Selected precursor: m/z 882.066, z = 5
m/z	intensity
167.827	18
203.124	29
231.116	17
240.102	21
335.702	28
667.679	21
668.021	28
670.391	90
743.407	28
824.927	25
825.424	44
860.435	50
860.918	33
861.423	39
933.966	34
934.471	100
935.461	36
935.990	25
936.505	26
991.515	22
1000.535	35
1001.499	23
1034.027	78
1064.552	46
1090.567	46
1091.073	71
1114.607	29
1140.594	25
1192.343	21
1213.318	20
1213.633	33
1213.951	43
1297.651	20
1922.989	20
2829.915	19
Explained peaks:
m/z 670.391: y6
m/z 335.702: y6^2
m/z 860.435: y16^2
m/z 933.966: y17^2
m/z 1034.027: y19^2
m/z 1090.567: y20^2
m/z 231.116: b2
m/z 935.990: b16^2
m/z 1000.535: b17^2
m/z 1064.552: b18^2
m/z 1213.633: b10-NH3
m/z 991.515: b17-H2O^2
m/z 203.124: a2
m/z 1091.073: y20^2 13C
Interpretation: MVELLKQPQYKPMNVAEQVISLFAGTRGFMDDVPVEAVR (toss-up)
Measured neutral mass: 4405.294 Da

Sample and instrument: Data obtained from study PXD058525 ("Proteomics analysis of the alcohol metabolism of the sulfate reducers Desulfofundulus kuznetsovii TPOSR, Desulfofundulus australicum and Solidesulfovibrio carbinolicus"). Recorded for this sample: material: cells; genotype: wild type; treatment: electron donor: ethanol; dose: 20 mM; medium: sulfate basal medium with cobalt and vitamin B12; time: mid-exponential phase. Digested with trypsin. The measurements used Orbitrap Exploris 480 as the mass spectrometer and HCD for fragmentation.